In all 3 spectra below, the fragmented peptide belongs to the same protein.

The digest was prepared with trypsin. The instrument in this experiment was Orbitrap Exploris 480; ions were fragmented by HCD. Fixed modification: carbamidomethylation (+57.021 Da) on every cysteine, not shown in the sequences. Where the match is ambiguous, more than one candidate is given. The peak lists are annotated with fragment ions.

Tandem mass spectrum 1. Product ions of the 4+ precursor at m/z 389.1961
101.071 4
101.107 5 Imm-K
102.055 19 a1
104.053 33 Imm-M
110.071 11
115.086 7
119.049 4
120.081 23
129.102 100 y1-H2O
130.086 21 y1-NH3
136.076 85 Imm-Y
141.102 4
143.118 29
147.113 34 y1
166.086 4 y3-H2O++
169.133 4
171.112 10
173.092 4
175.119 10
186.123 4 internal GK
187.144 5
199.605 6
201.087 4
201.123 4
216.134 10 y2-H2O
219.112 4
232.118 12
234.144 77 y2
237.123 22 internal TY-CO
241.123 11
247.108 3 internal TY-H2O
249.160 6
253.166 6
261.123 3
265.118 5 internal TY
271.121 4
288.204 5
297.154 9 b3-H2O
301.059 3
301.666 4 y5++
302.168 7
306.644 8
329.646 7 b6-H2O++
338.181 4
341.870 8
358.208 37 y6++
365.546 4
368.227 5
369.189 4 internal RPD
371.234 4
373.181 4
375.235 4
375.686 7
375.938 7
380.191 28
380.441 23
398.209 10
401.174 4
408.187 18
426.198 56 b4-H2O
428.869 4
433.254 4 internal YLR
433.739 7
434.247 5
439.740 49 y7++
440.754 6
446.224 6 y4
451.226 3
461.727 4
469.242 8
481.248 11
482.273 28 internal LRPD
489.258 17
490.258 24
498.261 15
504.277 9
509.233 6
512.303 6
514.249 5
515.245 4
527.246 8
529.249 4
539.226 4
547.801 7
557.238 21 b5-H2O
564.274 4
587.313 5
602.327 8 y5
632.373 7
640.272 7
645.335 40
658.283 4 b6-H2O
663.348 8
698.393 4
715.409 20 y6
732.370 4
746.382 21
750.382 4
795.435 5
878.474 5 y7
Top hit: EGKEMTYLRPDSK
Probability correct: 99%
Looks chimeric with: AVEAYKESLR/3 at m/z 389.21, with 171.112 b2 | 175.119 y1 | 288.204 y2 | 375.235 y3 | 504.277 y4 | 632.373 y5 | 795.435 y6

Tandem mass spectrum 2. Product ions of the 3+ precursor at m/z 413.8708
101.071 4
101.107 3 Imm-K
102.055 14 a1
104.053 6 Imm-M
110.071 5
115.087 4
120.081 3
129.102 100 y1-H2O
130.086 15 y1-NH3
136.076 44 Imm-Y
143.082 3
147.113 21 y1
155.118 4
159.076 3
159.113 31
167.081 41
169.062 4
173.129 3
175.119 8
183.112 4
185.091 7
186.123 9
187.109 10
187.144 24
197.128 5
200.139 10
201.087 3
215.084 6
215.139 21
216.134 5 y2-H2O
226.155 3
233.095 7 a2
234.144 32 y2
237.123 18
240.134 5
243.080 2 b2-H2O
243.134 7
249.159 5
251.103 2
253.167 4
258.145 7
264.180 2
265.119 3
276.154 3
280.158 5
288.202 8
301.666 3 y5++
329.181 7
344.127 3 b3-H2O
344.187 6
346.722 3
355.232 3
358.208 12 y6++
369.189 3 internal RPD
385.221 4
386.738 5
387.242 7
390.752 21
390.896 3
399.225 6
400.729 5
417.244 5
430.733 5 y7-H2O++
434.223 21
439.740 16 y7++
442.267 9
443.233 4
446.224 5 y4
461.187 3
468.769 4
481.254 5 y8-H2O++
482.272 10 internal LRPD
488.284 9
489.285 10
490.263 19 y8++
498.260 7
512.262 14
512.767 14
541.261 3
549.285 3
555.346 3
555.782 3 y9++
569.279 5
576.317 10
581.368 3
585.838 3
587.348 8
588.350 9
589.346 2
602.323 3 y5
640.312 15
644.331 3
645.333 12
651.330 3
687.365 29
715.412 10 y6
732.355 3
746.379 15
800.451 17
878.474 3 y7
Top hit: EMTYLRPDSK
Probability correct: 99%

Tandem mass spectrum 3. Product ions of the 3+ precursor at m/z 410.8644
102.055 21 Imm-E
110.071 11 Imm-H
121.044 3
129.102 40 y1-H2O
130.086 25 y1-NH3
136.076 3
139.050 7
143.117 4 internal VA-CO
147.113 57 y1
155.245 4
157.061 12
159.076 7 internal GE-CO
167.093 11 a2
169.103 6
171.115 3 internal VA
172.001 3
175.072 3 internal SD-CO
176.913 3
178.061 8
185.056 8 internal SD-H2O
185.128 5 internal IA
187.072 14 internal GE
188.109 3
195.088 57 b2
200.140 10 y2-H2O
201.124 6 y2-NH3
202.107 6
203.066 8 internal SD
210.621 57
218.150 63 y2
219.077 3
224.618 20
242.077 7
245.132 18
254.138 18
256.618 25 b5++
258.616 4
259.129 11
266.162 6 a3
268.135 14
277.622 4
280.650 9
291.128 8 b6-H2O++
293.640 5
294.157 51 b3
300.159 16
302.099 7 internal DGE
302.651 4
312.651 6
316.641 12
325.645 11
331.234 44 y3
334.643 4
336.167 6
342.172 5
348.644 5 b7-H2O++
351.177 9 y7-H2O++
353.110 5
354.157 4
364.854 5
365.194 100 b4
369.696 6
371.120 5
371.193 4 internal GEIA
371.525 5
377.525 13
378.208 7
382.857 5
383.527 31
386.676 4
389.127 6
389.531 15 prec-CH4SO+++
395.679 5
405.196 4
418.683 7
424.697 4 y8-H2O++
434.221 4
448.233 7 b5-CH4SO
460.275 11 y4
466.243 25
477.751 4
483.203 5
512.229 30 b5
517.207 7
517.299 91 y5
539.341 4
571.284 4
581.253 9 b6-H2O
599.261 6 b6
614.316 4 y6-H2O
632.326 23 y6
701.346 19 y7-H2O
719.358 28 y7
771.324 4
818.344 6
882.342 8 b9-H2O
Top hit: GHVAM(ox)SDGEIAK
Probability correct: 99%

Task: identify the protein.
S-adenosylmethionine synthase (metK, A0A415NB43, Bacteroides intestinalis).

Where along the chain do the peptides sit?
EGKEMTYLRPDSK (154-166), EMTYLRPDSK (157-166), GHVAMSDGEIAK (343-354).

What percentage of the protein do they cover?
6% coverage, from 25 of 430 residues.